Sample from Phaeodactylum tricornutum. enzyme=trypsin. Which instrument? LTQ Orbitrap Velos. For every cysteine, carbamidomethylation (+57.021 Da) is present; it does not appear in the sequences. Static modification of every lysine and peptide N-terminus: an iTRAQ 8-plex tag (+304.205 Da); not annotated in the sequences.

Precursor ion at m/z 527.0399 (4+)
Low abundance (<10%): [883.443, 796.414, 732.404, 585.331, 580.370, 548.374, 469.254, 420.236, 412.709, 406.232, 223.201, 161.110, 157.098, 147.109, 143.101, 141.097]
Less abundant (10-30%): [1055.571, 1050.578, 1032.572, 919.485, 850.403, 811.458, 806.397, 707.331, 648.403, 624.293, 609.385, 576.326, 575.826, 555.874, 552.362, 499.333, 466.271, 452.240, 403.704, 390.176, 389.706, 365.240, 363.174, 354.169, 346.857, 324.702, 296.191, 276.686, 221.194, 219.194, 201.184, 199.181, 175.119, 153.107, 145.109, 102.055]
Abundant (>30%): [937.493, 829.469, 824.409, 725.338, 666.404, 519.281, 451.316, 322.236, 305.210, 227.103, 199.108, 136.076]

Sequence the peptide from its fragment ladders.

Precursor neutral mass is 2104.130 Da (m/z 527.0399, charge state 4+).

y series, read from the C-terminus, starting from water plus a proton (19.018):
y1 451.316: +432.298 = K(+304.21)
y2 552.362: +101.046 = T
y3 609.385: +57.023 = G
y4 666.404: +57.019 = G
y5 829.469: +163.065 = Y
y7 1055.571: +226.102 = a gap consistent with E + P
From the last y ion to the intact peptide (MH+): 1049.57 = an open gap

The b ions, taken from the N-terminus, build up from a proton (1.007):
b1 452.240: +451.233 = M(+15.99) with the terminal +304.21
b3 624.293: +172.053 = a gap consistent with D + G
b4 725.338: +101.045 = T
b5 824.409: +99.071 = V
b6 937.493: +113.084 = L/I
b7 1050.578: +113.085 = L/I

Putting the steps together: M[+15.9949]<gap 172.053>TVLL<gap 226.102>YGGTK. This is not a full sequence. Leu and Ile weigh the same, so both are written L.

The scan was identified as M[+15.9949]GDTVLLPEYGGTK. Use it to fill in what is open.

172.053 Da is GD, whose residues add up to 172.048.
226.102 Da is PE, whose residues add up to 226.095.
Peptide mass: 2104.134 Da (calculated).

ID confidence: 99%
Identified fragments:
m/z 451.32: y1
m/z 552.36: y2
m/z 276.69: y2^2
m/z 609.39: y3
m/z 666.40: y4
m/z 829.47: y5
m/z 1055.57: y7
m/z 452.24: b1
m/z 624.29: b3
m/z 725.34: b4
m/z 824.41: b5
m/z 937.49: b6
m/z 1050.58: b7
m/z 296.19: y3-H2O^2
m/z 648.40: y4-H2O
m/z 324.70: y4-H2O^2
m/z 811.46: y5-H2O
m/z 406.23: y5-H2O^2
m/z 519.28: y7-H2O^2
m/z 575.83: y8-H2O^2
m/z 707.33: b4-H2O
m/z 806.40: b5-H2O
m/z 919.49: b6-H2O
m/z 1032.57: b7-H2O
m/z 796.41: a5
m/z 199.11: internal PE-CO
m/z 227.10: internal PE
m/z 102.06: imm. E
m/z 136.08: imm. Y
m/z 305.21: intact tag
m/z 576.33: y8-H2O^2 isotope